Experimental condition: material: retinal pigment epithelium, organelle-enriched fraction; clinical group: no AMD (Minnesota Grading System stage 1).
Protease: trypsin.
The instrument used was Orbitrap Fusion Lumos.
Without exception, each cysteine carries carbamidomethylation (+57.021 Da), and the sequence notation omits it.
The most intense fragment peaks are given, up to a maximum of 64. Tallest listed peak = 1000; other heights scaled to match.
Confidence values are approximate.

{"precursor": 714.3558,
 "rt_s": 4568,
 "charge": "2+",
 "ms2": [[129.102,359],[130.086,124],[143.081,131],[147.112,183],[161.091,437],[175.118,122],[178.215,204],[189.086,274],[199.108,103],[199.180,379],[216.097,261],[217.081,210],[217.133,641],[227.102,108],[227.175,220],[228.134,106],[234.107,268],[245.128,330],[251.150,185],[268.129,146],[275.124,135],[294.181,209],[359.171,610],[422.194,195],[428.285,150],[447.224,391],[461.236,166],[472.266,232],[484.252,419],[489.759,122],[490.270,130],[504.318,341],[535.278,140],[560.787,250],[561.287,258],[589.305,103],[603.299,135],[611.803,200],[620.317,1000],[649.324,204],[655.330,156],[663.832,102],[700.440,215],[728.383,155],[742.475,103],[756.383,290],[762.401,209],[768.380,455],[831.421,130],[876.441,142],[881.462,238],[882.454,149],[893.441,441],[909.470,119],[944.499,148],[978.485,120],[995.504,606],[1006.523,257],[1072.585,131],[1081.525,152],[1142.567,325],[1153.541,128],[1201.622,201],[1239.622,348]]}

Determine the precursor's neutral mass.
1426.697 Da = 2 × (m/z − 1.00728).

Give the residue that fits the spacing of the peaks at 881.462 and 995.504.
A residue mass of 114.043, that of asparagine (N), matches the observed gap of 114.042.

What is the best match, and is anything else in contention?
TSPFNLFHHINT
Posterior probability: 0.99
Alternatives: none found

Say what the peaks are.
- a2, 161.091
- b2, 189.086
- y2-H2O, 216.097
- y2-NH3, 217.081
- y2, 234.107
- b3-H2O, 268.129
- internal PFN, 359.171
- internal FHH, 422.194
- y4, 484.252
- internal LFHH, 535.278
- y5-H2O, 603.299
- y10-NH3²⁺, 611.803
- y10²⁺, 620.317
- y11-NH3²⁺, 655.330
- y11²⁺, 663.832
- internal PFNLFH, 756.383
- y6, 768.380
- y7, 881.462
- y8-NH3, 978.485
- y8, 995.504
- b9, 1081.525
- y9, 1142.567
- y10, 1239.622

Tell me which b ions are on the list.
b2 and b9.

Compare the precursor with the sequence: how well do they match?
The theoretical value, m/z 714.3570, yields a relative error of -1.6 ppm.

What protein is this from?
Retinoid isomerohydrolase (RPE65, Q16518), residues 306 to 317.

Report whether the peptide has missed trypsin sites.
Missed sites: 0.